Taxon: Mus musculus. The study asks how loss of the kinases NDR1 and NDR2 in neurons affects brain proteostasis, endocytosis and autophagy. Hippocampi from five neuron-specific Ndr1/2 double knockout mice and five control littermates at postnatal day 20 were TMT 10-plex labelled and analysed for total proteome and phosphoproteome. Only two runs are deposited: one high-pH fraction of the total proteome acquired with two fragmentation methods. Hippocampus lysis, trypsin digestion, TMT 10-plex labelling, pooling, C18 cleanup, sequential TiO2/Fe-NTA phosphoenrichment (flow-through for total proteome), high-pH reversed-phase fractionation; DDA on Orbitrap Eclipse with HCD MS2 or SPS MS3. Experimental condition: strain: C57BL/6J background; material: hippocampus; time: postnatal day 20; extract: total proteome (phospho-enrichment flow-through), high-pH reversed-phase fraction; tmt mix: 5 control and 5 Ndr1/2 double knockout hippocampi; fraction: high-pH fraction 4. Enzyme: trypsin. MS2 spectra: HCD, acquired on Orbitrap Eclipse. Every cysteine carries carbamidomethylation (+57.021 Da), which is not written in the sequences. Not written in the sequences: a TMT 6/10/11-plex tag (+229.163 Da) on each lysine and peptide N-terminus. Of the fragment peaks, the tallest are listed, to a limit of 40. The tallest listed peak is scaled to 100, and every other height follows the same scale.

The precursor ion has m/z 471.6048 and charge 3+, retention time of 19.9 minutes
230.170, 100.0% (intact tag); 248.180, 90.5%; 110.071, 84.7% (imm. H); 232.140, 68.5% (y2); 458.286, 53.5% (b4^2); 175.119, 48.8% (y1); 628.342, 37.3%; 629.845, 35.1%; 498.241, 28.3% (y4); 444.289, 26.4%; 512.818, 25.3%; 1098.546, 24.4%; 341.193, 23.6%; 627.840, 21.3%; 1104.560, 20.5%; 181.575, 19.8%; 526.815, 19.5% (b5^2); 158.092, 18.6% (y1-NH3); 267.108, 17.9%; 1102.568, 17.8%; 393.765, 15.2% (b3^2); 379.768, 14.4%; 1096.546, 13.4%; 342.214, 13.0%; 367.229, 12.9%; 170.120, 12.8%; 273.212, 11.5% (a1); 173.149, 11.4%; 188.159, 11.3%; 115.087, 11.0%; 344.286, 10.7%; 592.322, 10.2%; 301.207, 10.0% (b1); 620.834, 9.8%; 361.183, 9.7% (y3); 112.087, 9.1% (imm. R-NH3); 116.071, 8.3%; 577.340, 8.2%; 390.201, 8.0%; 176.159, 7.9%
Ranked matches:
1. AKQEHEGR	99%
Molecular formula: C54[13C]8H103N17[15N]2O18
Error: -0.8 ppm
Backbone bonds with an ion: 6 of 7
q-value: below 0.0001
Protein: Lupus La protein homolog (Ssb, P32067)
Position in protein: 207-214
Organism: Mus musculus
Neutral mass: 1411.793 Da